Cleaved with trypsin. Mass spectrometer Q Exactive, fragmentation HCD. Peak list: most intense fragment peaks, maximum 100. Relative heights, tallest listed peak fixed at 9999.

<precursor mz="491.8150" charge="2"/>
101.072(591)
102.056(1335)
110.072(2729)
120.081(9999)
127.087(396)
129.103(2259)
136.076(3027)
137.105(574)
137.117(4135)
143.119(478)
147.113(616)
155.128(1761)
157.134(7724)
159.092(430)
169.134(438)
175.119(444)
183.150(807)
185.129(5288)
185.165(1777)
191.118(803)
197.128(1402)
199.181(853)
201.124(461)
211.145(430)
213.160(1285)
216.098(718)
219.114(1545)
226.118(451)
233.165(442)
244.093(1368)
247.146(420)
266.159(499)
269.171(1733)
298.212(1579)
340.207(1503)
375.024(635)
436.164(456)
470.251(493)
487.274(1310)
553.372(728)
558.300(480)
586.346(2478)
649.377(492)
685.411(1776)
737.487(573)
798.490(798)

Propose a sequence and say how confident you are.
AILVVFANK[+8.0142] (near certain, 99%)

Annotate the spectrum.
F immonium at 120.081, y1-H2O+ at 137.117, y1+ at 155.128, a2+ at 157.134, b2+ at 185.129, int(LV-CO) at 185.165, int(FA-CO) at 191.118, int(LV) at 213.160, int(FA) at 219.114, int(VF) at 247.146, y2+ at 269.171, b3+ at 298.212, y3+ at 340.207, y4-NH3+ at 470.251, y4+ at 487.274, y5+ at 586.346, y6+ at 685.411, y7+ at 798.490